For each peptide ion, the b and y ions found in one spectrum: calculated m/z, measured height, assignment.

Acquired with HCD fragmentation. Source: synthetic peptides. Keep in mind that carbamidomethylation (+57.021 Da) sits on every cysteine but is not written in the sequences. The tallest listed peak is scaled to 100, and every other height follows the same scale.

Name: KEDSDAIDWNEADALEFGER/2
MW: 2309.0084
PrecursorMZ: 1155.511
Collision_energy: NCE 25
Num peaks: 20
361.183 28 y3
373.172 35 b3
508.251 31 y4
575.231 50 b5
637.294 26 y5
646.268 15 b6
759.352 66 b7
821.415 68 y7
874.379 100 b8
936.442 26 y8
1007.479 32 y9
1060.458 16 b9
1136.522 25 y10
1250.565 33 y11
1303.544 30 b11
1436.644 98 y12
1489.608 49 b13
1551.671 68 y13
1673.729 24 b15
1735.792 36 y15

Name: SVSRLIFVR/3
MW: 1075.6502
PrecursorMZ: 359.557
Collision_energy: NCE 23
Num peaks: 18
175.119 1 y1
187.108 4 b2
211.132 1 y3 2+
215.624 1 b4 2+
267.674 1 y4 2+
272.166 1 b5 2+
274.187 2 y2
328.708 1 b6 2+
402.266 1 y6 2+
421.256 9 y3
430.241 1 b4
445.782 100 y7 2+
495.316 9 y8 2+
534.340 1 y4
543.325 4 b5
647.424 1 y5
656.409 1 b6
803.477 1 b7

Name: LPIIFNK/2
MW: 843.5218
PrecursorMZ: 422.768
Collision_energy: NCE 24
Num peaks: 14
147.113 1 y1
211.144 14 b2
261.156 3 y2
261.158 3 y4 2+
317.700 1 y5 2+
324.228 4 b3
366.226 100 y6 2+
408.224 8 y3
437.312 1 b4
521.308 18 y4
584.381 1 b5
634.392 20 y5
698.424 1 b6
731.445 21 y6

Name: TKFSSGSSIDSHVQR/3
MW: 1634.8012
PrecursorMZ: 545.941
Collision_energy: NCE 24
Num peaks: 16
230.150 27 b2
303.178 4 y2
313.672 7 y5 2+
377.218 7 b3
402.246 2 y3
505.743 3 b10 2+
543.270 6 y10 2+
586.786 8 y11 2+
626.337 2 y5
630.302 27 y12 2+
695.336 5 b7
703.837 100 y13 2+
731.352 3 b14 2+
741.364 5 y6
1010.479 4 b10
1172.565 3 y11

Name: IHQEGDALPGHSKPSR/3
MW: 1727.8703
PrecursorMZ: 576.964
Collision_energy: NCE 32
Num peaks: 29
175.119 5 y1
251.150 79 b2
356.198 19 y6 2+
359.204 21 y3
376.172 2 b7 2+
379.209 17 b3
384.709 5 y7 2+
433.236 99 y8 2+
487.299 11 y4
489.778 6 y9 2+
508.251 5 b4
525.296 13 y10 2+
565.273 10 b5
574.331 35 y5
578.281 2 b11 2+
611.320 10 y12 2+
675.842 17 y13 2+
680.300 9 b6
711.390 9 y6
739.871 36 y14 2+
751.337 35 b7
768.411 15 y7
808.400 3 y15 2+
864.421 15 b8
865.464 100 y8
978.548 5 y9
1018.495 2 b10
1049.585 4 y10
1221.633 4 y12

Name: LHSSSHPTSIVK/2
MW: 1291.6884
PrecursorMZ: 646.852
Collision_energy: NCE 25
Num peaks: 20
147.113 12 y1
246.181 12 y2
251.150 87 b2
338.182 12 b3
425.214 3 b4
446.297 2 y4
467.723 5 b9 2+
512.246 2 b5
521.780 11 y10 2+
524.265 10 b10 2+
573.799 16 b11 2+
590.309 52 y11 2+
644.398 25 y6
649.305 16 b6
781.457 7 y7
868.489 7 y8
955.521 17 y9
1042.553 100 y10
1047.522 6 b10
1146.590 12 b11

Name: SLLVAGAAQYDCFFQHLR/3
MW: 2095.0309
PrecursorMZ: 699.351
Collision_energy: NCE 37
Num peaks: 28
175.119 21 y1
201.123 100 b2
288.203 18 y2
314.207 44 b3
413.276 4 b4
424.232 1 y6 2+
425.262 29 y3
484.313 1 b5
504.248 3 y7 2+
553.320 19 y4
561.761 2 y8 2+
643.293 4 y9 2+
700.389 23 y5
707.322 2 y10 2+
742.841 3 y11 2+
778.359 1 y12 2+
806.870 2 y13 2+
842.388 2 y14 2+
847.457 13 y6
891.923 1 y15 2+
1007.488 26 y7
1122.515 29 y8
1285.578 34 y9
1413.637 10 y10
1484.674 5 y11
1555.711 1 y12
1612.733 2 y13
1683.770 1 y14

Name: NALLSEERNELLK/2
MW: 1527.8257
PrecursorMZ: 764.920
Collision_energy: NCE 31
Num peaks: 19
147.113 65 y1
186.087 60 b2
260.197 42 y2
299.171 100 b3
373.281 5 y3
412.255 8 b4
578.783 33 b10 2+
615.838 10 y10 2+
635.325 6 b11 2+
672.380 47 y11 2+
772.468 8 y6
901.510 16 y7
1030.553 19 y8
1117.585 67 y9
1156.559 40 b10
1230.669 56 y10
1269.643 52 b11
1343.753 7 y11
1382.727 39 b12

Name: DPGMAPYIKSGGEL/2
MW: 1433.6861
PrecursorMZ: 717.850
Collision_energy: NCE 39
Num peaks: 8
132.102 28 y1
213.087 53 b2
270.108 100 b3
401.149 13 b4
472.186 13 b5
590.314 28 y6
703.398 12 y7
963.515 9 y9

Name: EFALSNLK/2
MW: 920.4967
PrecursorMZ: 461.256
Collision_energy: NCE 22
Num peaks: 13
147.113 3 y1
260.197 3 y2
277.118 6 b2
287.682 2 y5 2+
323.200 10 y6 2+
348.155 2 b3
374.240 6 y3
396.734 2 y7 2+
461.272 100 y4
574.356 29 y5
645.393 33 y6
775.398 1 b7
792.461 1 y7

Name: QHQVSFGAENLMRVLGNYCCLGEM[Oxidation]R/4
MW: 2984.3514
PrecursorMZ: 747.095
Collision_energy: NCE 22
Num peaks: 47
175.119 7 y1
266.125 3 b2
311.155 9 y5 2+
322.154 9 y2
391.170 14 y6 2+
392.690 3 b7 2+
394.183 2 b3
451.197 11 y3
471.186 25 y7 2+
492.730 9 b9 2+
500.246 5 b13 3+
508.218 100 y4
549.752 9 b10 2+
552.717 23 y8 2+
570.963 4 b15 3+
580.284 2 b5
589.970 4 b16 3+
606.294 12 b11 2+
609.739 6 y9 2+
621.302 41 y5
627.984 3 b17 3+
638.249 9 y10 2+
671.814 4 b12 2+
682.339 21 b18 3+
694.791 3 y11 2+
710.990 4 y17 3+
727.352 7 b6
735.682 9 b19 3+
749.865 8 b13 2+
781.333 62 y6
784.374 5 b7
799.399 18 b14 2+
822.376 4 y13 2+
855.411 7 b8
855.941 39 b15 2+
884.452 13 b16 2+
887.896 13 y14 2+
941.364 17 y7
941.473 18 b17 2+
944.438 5 y15 2+
984.453 4 b9
1001.460 9 y16 2+
1023.005 20 b18 2+
1103.020 5 b19 2+
1130.010 8 y19 2+
1183.035 6 b20 2+
1275.491 4 y10

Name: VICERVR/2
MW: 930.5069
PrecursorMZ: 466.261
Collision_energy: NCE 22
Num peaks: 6
175.119 100 y1
213.160 65 b2
360.185 37 y5 2+
416.727 23 y6 2+
719.362 40 y5
757.403 36 b6

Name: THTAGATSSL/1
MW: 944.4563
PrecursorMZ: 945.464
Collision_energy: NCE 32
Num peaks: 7
239.114 100 b2
340.162 65 b3
411.199 18 b4
468.220 18 b5
539.257 57 b6
640.305 17 b7
844.416 19 y9

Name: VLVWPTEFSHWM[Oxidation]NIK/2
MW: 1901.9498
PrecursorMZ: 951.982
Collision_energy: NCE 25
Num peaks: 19
147.113 6 y1
213.160 49 b2
260.197 6 y2
312.228 77 b3
374.240 5 y3
498.307 28 b4
703.332 76 y11 2+
707.354 9 y5
796.372 74 y12 2+
825.451 5 b7
844.413 7 y6
845.906 26 y13 2+
902.448 6 y14 2+
931.445 6 y7
1078.514 11 y8
1308.604 6 y10
1382.689 7 b11
1405.657 100 y11
1591.736 12 y12